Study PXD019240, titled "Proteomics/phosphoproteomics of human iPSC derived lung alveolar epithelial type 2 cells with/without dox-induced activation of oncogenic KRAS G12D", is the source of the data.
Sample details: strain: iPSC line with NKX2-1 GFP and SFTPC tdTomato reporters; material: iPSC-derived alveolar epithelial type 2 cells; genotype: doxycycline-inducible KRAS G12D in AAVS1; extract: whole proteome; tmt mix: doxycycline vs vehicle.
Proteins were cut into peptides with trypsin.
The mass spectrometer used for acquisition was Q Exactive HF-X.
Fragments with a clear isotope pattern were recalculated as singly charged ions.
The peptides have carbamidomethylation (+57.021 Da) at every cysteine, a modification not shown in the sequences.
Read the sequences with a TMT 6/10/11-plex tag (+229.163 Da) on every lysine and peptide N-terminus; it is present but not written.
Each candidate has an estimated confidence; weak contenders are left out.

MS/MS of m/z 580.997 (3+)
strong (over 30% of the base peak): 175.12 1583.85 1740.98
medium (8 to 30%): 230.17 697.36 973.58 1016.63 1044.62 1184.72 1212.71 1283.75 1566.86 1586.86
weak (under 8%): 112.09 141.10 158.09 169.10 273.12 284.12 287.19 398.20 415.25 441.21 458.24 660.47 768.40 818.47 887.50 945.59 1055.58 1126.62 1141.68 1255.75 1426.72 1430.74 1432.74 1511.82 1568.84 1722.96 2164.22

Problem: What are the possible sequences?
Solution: GQNSKAPAAPADR
Confidence: almost certain, 99%

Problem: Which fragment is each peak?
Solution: 175.12 -> y1; 458.24 -> y4; 697.36 -> y7; 768.40 -> y8; 287.19 -> b1; 415.25 -> b2; 973.58 -> b5; 1044.62 -> b6; 1141.68 -> b7; 1212.71 -> b8; 1283.75 -> b9; 1566.86 -> b12; 158.09 -> y1-NH3; 273.12 -> y2-NH3; 441.21 -> y4-NH3; 945.59 -> a5; 1016.63 -> a6; 1184.72 -> a8; 1255.75 -> a9; 1740.98 -> prec; 284.12 -> int(PAD); 112.09 -> immonium R-NH3; 230.17 -> cleaved tag

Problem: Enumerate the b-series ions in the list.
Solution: b1, b2, b5, b6, b7, b8, b9 and b12.

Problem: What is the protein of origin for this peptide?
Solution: Zinc finger CCCH domain-containing protein 18 (ZC3H18, Q86VM9), residues 876 to 888.

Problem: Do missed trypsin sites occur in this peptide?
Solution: The chain stayed uncut after K5, which makes 1.

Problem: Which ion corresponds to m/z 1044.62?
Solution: m/z 1044.62 represents b6, namely the first 6 residues (GQNSKA), charge 1+.